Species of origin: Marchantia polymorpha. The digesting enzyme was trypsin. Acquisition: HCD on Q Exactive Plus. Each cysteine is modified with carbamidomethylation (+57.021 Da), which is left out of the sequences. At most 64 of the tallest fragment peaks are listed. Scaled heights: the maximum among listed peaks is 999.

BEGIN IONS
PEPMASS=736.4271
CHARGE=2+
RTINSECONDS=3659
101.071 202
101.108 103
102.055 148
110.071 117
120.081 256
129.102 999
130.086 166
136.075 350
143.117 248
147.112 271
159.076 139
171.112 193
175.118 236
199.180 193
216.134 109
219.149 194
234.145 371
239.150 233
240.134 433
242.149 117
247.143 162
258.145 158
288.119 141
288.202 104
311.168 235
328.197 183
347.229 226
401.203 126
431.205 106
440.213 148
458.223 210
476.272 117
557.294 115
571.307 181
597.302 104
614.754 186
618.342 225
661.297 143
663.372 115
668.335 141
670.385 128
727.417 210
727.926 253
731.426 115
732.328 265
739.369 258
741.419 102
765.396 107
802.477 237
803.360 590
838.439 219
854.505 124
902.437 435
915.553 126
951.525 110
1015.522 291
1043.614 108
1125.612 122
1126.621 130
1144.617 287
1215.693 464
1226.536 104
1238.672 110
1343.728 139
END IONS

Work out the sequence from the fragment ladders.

A precursor at m/z 736.4271 with charge 2+ means a neutral mass of 1470.840 Da.

y-ion series, C-terminus onward, starting at 19.018 (water plus a proton):
y1 147.112: +128.094 = K
y2 234.145: +87.033 = S
y3 347.229: +113.084 = L/I
y4 476.272: +129.043 = E
y6 618.342: +142.070 = possibly A + A
y7 731.426: +113.084 = L/I
y8 802.477: +71.051 = A
y9 915.553: +113.076 = L/I
y10 1043.614: +128.061 = Q
y12 1215.693: +172.079 = a gap consistent with A + T
Final y -> MH+: 256.15 = a gap consistent with K + Q

Take a proton (1.007) as the start and read the b series from the N-terminus:
b(n) 328.197: +327.190 = unidentified residues
b(n) 557.294: +229.097 = a gap consistent with Q + T
b(n) 670.385: +113.091 = L/I
b(n) 741.419: +71.034 = A
b(n) 854.505: +113.086 = L/I
b(n) 1125.612: +271.107 = unidentified residues
What is left from the last b ion to MH+ less water: 328.22 = unidentified residues

The complement of y 1215.693 lies 71.04 from b 328.197: A
The complement of y 1043.614 lies 101.04 from b 328.197: T

Reading, N- to C-terminus: [256.15 Da]ATQLAL[142.070 Da]ELSK (unresolved stretches are given as masses). I and L are not distinguished.

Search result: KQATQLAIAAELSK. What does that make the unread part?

256.15 = KQ (calculated 256.154)
142.070 = AA (calculated 142.074)
Calculated mass 1470.841 Da; observed 1470.840 Da.

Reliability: firm
Marked peaks: y_1 = 147.11; y_2 = 234.15; y_3 = 347.23; y_4 = 476.27; y_6 = 618.34; y_7 = 731.43; y_8 = 802.48; y_9 = 915.55; y_10 = 1043.61; y_12 = 1215.69; y_13 = 1343.73; b_3 = 328.20; b_5 = 557.29; b_6 = 670.39; b_7 = 741.42; b_8 = 854.51; b_11 = 1125.61; b_13++ = 663.37; y_1-H2O = 129.10; y_1-NH3 = 130.09; y_2-H2O = 216.13; b_2-H2O = 239.15; b_2-NH3 = 240.13; b_3-NH3 = 311.17; a_1 = 101.11; precursor-H2O++ = 727.42; precursor-NH3++ = 727.93; int(AELS) = 401.20; immonium Q = 101.07; immonium E = 102.06; b_11 13C = 1126.62